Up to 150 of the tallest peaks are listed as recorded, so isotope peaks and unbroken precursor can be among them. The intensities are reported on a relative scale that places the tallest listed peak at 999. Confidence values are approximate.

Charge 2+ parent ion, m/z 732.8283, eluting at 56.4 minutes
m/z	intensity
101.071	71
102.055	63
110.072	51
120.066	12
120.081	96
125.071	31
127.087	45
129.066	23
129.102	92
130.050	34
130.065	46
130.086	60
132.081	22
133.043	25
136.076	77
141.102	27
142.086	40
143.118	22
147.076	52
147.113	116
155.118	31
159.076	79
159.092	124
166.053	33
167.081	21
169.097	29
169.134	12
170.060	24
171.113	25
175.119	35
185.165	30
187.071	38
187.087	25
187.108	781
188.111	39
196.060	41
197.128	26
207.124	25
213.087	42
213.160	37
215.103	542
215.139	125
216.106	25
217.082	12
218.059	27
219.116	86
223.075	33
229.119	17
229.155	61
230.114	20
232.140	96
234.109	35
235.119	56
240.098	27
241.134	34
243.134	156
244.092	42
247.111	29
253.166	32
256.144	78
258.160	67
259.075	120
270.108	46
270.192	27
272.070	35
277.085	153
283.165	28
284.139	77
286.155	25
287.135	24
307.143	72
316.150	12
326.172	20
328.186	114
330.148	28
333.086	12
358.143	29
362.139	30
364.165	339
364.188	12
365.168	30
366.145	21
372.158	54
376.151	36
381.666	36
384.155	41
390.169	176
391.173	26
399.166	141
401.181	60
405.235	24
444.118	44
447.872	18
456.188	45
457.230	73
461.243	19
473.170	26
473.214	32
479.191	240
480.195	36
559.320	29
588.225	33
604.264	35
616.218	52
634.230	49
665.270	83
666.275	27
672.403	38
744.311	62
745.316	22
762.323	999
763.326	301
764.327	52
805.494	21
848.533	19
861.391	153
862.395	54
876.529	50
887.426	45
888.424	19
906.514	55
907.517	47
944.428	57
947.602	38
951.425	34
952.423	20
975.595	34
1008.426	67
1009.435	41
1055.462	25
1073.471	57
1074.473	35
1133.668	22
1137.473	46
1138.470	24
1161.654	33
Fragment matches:
m/z 147.113: y1 +K
m/z 307.143: y2 +C(cam)
m/z 364.165: y3 +G
m/z 479.191: y4 +D
m/z 665.270: y5 +W
m/z 762.323: y6 +P
m/z 381.666: y6++
m/z 861.391: y7 +V
m/z 1008.426: y8 +M(ox)
m/z 1137.473: y9 +E
m/z 215.103: b2 +DV
m/z 328.186: b3 +L
m/z 457.230: b4 +E
m/z 604.264: b5 +M(ox)
m/z 129.102: y1-H2O
m/z 130.086: y1-NH3
m/z 744.311: y6-H2O
m/z 944.428: y8-CH4SO
m/z 1073.471: y9-CH4SO
m/z 187.108: a2
m/z 169.134: internal VP-CO
m/z 185.165: internal VL-CO
m/z 197.128: internal VP
m/z 213.160: internal VL
m/z 215.139: internal LE-CO
m/z 218.059: internal GC(cam)
m/z 219.116: internal M(ox)V-CO
m/z 243.134: internal LE
m/z 247.111: internal M(ox)V
m/z 256.144: internal PW-CO
m/z 259.075: internal EM(ox)-H2O
m/z 277.085: internal EM(ox)
m/z 284.139: internal PW
m/z 333.086: internal DGC(cam)
m/z 358.143: internal EM(ox)V-H2O
m/z 372.158: internal LEM(ox)-H2O
m/z 376.151: internal EM(ox)V
m/z 390.169: internal LEM(ox)
m/z 399.166: internal PWD
m/z 456.188: internal PWDG
m/z 616.218: internal PWDGC(cam)
m/z 102.055: imm E
m/z 133.043: imm C(cam)
m/z 159.092: imm W
m/z 188.111: a2 13C
m/z 216.106: b2 13C
m/z 365.168: y3 13C
m/z 391.173: internal LEM(ox) 13C
m/z 480.195: y4 13C
m/z 666.275: y5 13C
m/z 745.316: y6-H2O 13C
m/z 763.326: y6 13C
m/z 764.327: y6 13C2
m/z 862.395: y7 13C
m/z 1009.435: y8 13C
m/z 1074.473: y9-CH4SO 13C
m/z 1138.470: y9 13C
Candidate: DVLEM(ox)VPWDGC(cam)K (confident, 99%)
Modified residues: oxidation on M5 and carbamidomethylation on C11
Theoretical neutral mass: 1463.6425 Da
Explained intensity: 70%
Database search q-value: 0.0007
Protein's organism: Synechococcus elongatus
Measured neutral mass: 1463.642 Da
Order taken from the database: D1-V2

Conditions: Taxon: Synechococcus elongatus PCC 7942 = FACHB-805. Sample details: strain: PCC 7942; material: isolated thylakoid membranes; genotype: wild type; medium: BG11; treatment: growth light (40 µmol photons m-2 s-1); time: 14 days. Digest: trypsin. Measured on Q Exactive.